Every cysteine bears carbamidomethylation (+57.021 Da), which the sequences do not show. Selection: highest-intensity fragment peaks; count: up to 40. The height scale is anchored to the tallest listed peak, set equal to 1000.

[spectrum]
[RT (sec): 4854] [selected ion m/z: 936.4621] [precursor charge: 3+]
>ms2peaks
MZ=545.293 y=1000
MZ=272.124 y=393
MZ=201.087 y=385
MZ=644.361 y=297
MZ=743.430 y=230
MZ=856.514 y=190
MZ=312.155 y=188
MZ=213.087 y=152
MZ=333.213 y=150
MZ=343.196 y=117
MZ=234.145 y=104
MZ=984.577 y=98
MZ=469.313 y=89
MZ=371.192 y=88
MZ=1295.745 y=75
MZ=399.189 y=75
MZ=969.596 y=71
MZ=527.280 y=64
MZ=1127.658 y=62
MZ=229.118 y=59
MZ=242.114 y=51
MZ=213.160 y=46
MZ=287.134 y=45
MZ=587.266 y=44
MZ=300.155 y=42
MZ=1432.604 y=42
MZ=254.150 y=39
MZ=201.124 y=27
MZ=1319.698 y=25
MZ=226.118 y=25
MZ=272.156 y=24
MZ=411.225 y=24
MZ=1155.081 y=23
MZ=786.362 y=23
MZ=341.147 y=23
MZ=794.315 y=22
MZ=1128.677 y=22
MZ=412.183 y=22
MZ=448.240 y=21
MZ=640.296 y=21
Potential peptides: {"AEAVESAQAGDKCDFTGTLIVVPDVSK": "99%"}
Modifications: only the fixed ones | Elemental formula: C120H195N31O44S | Precursor error: -1.8 ppm | Share of listed intensity explained: 88% | Bond coverage: 15 of 26 | Organism: Homo sapiens | Order taken from the database: A1-E2, E5-S6, A7-Q8, A9-D14, F15-T16, G17-T18, S26-K27
Fragment matches:
- y2 +SK, 234.145
- y3 +V, 333.213
- y4 +D, 448.240
- y5 +P, 545.293
- y6 +V, 644.361
- y7 +V, 743.430
- y8 +I, 856.514
- y9 +L, 969.596
- y11 +GT, 1127.658
- b2 +AE, 201.087
- b3 +A, 272.124
- b4 +V, 371.192
- b6 +ES, 587.266
- b8 +AQ, 786.362
- b14, 1432.604
- y5-H2O, 527.280
- b7-H2O, 640.296
- a4, 343.196
- VE-CO internal, 201.124
- PD internal, 213.087
- IV internal, 213.160
- VE internal, 229.118
- SAQ internal, 287.134
- EAV internal, 300.155
- VPD internal, 312.155
- PDVS internal, 399.189
- VVPD internal, 411.225

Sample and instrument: The analysed material came from Homo sapiens. Sample details: strain: HBLAK; material: cultured cells; genotype: empty vector control; health: benign urothelial; medium: CnT-Prime epithelial culture medium. Protein digestion was performed with trypsin. These are HCD spectra acquired on Q Exactive.